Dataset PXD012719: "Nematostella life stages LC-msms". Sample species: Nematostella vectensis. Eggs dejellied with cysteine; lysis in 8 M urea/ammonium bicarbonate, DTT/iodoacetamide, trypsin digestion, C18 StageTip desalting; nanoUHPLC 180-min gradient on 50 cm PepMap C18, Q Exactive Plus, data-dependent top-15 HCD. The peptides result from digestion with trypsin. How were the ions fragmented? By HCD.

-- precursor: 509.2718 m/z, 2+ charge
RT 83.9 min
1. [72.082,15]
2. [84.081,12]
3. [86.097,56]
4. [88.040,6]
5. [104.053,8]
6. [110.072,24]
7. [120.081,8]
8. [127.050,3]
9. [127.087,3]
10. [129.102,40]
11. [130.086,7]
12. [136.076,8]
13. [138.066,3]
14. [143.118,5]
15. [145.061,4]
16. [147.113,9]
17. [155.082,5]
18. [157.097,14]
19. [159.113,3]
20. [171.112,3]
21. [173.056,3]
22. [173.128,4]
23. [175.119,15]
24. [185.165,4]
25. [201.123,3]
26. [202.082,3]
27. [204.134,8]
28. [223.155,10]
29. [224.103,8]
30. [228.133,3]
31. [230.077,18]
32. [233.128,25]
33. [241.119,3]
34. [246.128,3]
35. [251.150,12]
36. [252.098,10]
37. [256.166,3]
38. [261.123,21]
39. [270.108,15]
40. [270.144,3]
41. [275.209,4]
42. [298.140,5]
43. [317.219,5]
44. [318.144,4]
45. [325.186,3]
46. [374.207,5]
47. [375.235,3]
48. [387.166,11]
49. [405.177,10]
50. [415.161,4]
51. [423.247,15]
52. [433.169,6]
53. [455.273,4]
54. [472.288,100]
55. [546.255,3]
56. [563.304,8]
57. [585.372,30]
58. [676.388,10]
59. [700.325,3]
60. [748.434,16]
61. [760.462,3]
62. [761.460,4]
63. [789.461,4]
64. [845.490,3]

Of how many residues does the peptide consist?
Peptide length = 9 residues.

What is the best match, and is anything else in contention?
DGPYLPSLR
Assignment confidence: 0.99

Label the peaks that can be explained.
y4+ = 472.29 | imm(L/I) = 86.10 | y5+ = 585.37 | int. PY-CO = 233.13 | int. PY = 261.12 | y6+ = 748.43 | b3+ = 270.11 | y1+ = 175.12 | y7++ = 423.25 | b3-H2O+ = 252.10 | a4+ = 405.18 | imm(Y) = 136.08 | a1+ = 88.04 | b4+ = 433.17 | int. GP = 155.08 | int. PYL = 374.21 | b4-H2O+ = 415.16 | int. SL-CO = 173.13 | a2+ = 145.06 | int. GPY = 318.14 | y4-NH3++ = 228.13 | int. SL = 201.12 | int. GP-CO = 127.09 | y7+ = 845.49 | b5+ = 546.26 | b2+ = 173.06 | y3+ = 375.24

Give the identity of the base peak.
m/z 472.288, ion y4+, the last 4 residues (PSLR), charge 1+.

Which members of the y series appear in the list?
y1, y3, y4, y5, y6 and y7.

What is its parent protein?
Pre-PUA domain-containing protein (NEMVEDRAFT_v1g5623, A7T6F7), residues 19 to 27.